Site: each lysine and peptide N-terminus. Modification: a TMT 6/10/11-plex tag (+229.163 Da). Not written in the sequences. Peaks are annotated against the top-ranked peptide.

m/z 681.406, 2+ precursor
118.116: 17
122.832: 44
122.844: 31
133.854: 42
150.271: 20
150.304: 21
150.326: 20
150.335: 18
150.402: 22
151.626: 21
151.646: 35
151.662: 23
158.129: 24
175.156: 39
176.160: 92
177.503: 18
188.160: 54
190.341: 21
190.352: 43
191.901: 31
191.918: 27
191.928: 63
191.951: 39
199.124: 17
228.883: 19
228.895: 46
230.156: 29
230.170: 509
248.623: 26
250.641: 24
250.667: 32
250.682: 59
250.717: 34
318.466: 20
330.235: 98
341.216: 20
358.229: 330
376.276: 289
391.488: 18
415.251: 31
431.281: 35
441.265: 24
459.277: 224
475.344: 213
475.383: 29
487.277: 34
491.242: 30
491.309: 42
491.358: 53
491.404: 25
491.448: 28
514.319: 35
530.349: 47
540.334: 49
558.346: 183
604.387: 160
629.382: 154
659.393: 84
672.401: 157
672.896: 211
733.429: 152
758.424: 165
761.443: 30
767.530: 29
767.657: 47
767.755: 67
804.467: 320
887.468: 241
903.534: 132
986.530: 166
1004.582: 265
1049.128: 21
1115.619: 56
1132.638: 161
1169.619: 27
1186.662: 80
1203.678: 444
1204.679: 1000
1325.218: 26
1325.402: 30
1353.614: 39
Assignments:
230.170: tag ion
330.235: a1+
358.229: b1+
376.276: y1+
431.281: a2+
441.265: b2-H2O+
459.277: b2+
475.344: y2+
530.349: a3+
540.334: b3-H2O+
558.346: b3+
604.387: y3+
629.382: b4+
672.401: prec-H2O++
672.896: prec-NH3++
733.429: y4+
758.424: b5+
804.467: y5+
887.468: b6+
903.534: y6+
986.530: b7+
1004.582: y7+
Candidates, best first:
1. QTVAEEVK [99%]
Molecular formula: C54[13C]8H106N12[15N]2O19; Cleavages seen: 7 of 7; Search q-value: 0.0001; Precursor neutral mass: 1360.797 Da

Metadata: Sample from Lacticaseibacillus rhamnosus. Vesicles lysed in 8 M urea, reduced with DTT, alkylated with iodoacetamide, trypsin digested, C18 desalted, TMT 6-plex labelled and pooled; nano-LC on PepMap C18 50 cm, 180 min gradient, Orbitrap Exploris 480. Experimental condition: strain: BS-Pro-8 (KCTC 15876BP); material: bacterial vesicles (extracellular vesicles and cell-derived vesicles, pooled); method: TMT 6-plex, nano-LC C18, Orbitrap Exploris 480; tmt channels: extracellular vesicles and cell-derived vesicles. Protein digestion was performed with trypsin. Spectra were acquired by HCD fragmentation.